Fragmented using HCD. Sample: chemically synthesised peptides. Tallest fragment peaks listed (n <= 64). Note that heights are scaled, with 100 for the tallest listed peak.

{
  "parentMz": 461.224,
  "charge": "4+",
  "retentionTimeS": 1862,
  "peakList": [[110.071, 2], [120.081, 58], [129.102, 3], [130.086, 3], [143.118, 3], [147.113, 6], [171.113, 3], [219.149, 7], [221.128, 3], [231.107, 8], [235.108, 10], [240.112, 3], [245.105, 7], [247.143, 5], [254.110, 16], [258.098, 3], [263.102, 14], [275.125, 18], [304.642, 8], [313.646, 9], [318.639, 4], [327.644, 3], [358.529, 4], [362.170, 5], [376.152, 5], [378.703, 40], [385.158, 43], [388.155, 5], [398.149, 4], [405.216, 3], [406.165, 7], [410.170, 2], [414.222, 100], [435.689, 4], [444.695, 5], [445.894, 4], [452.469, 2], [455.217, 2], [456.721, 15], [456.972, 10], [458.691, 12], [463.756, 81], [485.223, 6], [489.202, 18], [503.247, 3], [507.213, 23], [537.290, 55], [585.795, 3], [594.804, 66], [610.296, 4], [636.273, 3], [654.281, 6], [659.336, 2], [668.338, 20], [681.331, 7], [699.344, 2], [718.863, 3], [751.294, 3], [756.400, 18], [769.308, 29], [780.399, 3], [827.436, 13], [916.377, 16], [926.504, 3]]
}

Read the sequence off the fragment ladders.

The 4+ precursor at m/z 461.224 corresponds to a neutral mass of 1840.867 Da.

y series (read from the C-terminus; start 19.018, water plus a proton):
y1 147.113: +128.095 = K
y 503.247: +356.134 = an unread stretch
y 756.400: +253.153 = maybe P + R; order not shown
y 827.436: +71.036 = A
y 926.504: +99.068 = V
Step from the final y ion to the whole peptide (MH+): 915.37 = an unread stretch

The b ladder begins at 1.007 (a proton) and is read from the N-terminus:
b2 275.125: +274.118 = perhaps H + H
b3 406.165: +131.040 = M
b4 507.213: +101.048 = T
b5 654.281: +147.068 = F
b6 769.308: +115.027 = D
b7 916.377: +147.069 = F

Sequence with mass gaps: <gap 274.118>MTFDFVA<gap 253.153><gap 356.134>K.

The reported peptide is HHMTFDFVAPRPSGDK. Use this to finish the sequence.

274.118: HH, 274.118 by calculation
253.153: PR, 253.154 by calculation
356.134: PSGD, 356.133 by calculation
Whole peptide: calculated 1840.868 Da, measured 1840.867.

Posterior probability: 0.99
Marked peaks:
  414.222 y_8++
  463.756 y_9++
  594.804 y_11++
  120.081 imm F
  537.290 y_10++
  385.158 b_6++
  378.703 y_7++
  769.308 b_6
  507.213 b_4
  668.338 y_12++
  756.400 y_7
  489.202 b_4-H2O
  275.125 b_2
  254.110 b_4++
  916.377 b_7
  456.721 prec-H2O++++
  263.102 internal FD
  827.436 y_8
  458.691 b_7++
  235.108 internal FD-CO
  456.972 prec-NH3++++
  406.165 b_3
  219.149 internal FV-CO
  245.105 b_4-H2O++
  147.113 y_1
  654.281 b_5
  362.170 internal DFV
  388.155 b_3-H2O
  247.143 internal FV
  376.152 b_6-H2O++
  358.529 y_10+++
  318.639 b_5-H2O++
  445.894 y_12+++
  610.296 internal PRPSGD
  327.644 b_5++
  751.294 b_6-H2O
  171.113 internal VA
  129.102 y_1-H2O
  130.086 y_1-NH3
  926.504 y_9
  585.795 y_11-H2O++
  636.273 b_5-H2O
  143.118 internal VA-CO
  718.863 y_13++
  503.247 y_5
  405.216 y_8-H2O++
  410.170 internal FDF
  110.071 imm H